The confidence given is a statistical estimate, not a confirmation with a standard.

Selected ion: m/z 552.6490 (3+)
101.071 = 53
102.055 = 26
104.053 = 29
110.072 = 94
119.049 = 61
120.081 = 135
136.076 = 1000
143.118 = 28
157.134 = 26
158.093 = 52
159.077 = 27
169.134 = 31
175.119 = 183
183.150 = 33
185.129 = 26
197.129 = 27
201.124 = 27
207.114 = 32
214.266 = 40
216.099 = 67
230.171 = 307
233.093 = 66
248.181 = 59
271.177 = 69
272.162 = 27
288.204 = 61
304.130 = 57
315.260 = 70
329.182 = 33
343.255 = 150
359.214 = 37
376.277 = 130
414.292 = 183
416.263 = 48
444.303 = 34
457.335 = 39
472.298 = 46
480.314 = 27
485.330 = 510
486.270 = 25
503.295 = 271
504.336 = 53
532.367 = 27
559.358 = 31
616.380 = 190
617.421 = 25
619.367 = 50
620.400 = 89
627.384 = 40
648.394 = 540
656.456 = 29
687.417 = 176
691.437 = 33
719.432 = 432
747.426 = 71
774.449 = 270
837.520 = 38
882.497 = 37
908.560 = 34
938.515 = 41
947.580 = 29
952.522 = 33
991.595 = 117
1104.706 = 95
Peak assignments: 175.119 y(1), 288.204 y(2), 416.263 y(3), 503.295 y(4), 616.380 y(5), 687.417 y(6), 774.449 y(7), 343.255 b(1), 414.292 b(2), 485.330 b(3), 648.394 b(4), 719.432 b(5), 882.497 b(6), 158.093 y(1)-NH3, 271.177 y(2)-NH3, 486.270 y(4)-NH3, 315.260 a(1), 457.335 a(3), 620.400 a(4), 691.437 a(5), 157.134 internal-AL-CO, 159.077 internal-SA, 185.129 internal-AL, 201.124 internal-LS, 216.099 internal-SQ, 272.162 internal-SAL, 329.182 internal-LSQ, 101.071 Imm-Q, 136.076 Imm-Y, 230.171 intact tag
Possible peptides:
* [TMT6plex]-IAAYAYSALSQIR: firm, 99%
Mods: a TMT 6/10/11-plex tag on the N-terminus
Monoisotopic mass: 1654.9245 Da
Precursor mass error: +0.4 ppm
Share of listed intensity explained: 75%
Bond coverage: 12 of 12
From protein: Ragulator complex protein LAMTOR1 (LAMTOR1, Q6IAA8)
Residues: 135-147
Protein's organism: Homo sapiens
Observed mass: 1654.925 Da
Order not fixed by the main ion series: none

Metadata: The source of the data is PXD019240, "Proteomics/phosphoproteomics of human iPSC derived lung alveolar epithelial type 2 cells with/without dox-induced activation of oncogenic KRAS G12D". The sample was taken from Homo sapiens. The sample: strain: iPSC line with NKX2-1 GFP and SFTPC tdTomato reporters; material: iPSC-derived alveolar epithelial type 2 cells; genotype: doxycycline-inducible KRAS G12D in AAVS1; extract: whole proteome; tmt mix: doxycycline vs vehicle. Enzyme: trypsin. Mass spectrometer used: Q Exactive HF-X. Charge deconvolution was applied to those fragments whose charge was readable.